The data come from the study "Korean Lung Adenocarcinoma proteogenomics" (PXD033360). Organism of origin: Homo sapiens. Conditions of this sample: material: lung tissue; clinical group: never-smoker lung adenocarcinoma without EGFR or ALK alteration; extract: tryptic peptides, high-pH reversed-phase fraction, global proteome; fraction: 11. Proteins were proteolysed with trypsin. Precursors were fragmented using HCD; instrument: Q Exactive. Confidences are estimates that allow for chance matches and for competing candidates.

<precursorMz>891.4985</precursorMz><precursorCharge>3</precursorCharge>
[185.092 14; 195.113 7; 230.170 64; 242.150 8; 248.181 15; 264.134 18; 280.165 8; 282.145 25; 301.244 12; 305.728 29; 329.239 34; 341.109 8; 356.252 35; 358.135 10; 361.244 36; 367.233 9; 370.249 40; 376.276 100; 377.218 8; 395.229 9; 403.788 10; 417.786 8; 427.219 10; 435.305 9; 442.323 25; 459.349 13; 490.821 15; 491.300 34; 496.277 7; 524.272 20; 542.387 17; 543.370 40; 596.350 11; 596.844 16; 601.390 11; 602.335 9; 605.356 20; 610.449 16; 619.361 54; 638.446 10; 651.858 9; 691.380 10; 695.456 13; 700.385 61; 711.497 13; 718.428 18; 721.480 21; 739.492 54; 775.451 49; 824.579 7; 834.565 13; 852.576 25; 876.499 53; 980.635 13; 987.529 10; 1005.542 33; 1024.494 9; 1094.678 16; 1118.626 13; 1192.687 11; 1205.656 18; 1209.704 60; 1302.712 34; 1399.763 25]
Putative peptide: [+229.1629]-VLM[+15.9949]LTLQNDPPSLETGVQDK[+229.1629]
Confidence: highly likely, 90%
Modified residues: a TMT 6/10/11-plex tag on the N-terminus, oxidation on M3 and a TMT 6/10/11-plex tag on K20
Formula: C111[13C]8H200N26[15N]2O38S
Precursor error: +8.5 ppm
Matched intensity: 67%
Backbone bonds with an ion: 13 of 19
Precursor neutral mass: 2671.474 Da
Stretches of unproven order: M3-D9
Assignments: 185.092 is internal PS, 195.113 is internal PP, 230.170 is tag ion, 242.150 is internal LQ, 264.134 is internal PPS-H2O, 282.145 is internal PPS, 301.244 is a1, 329.239 is b1, 358.135 is internal QND, 376.276 is y1, 395.229 is internal PPSL, 427.219 is internal PSLE, 442.323 is b2, 491.300 is y2, 524.272 is internal PPSLE, 602.335 is y3-NH3, 619.361 is y3, 638.446 is b4-CH4SO, 651.858 is y10++, 691.380 is y11-H2O++, 700.385 is y11++, 718.428 is y4, 739.492 is b5-CH4SO, 775.451 is y5, 852.576 is b6-CH4SO, 876.499 is y6, 980.635 is b7-CH4SO, 987.529 is y7-H2O, 1005.542 is y7, 1094.678 is b8-CH4SO, 1118.626 is y8, 1205.656 is y9, 1209.704 is b9-CH4SO, 1302.712 is y10, 1399.763 is y11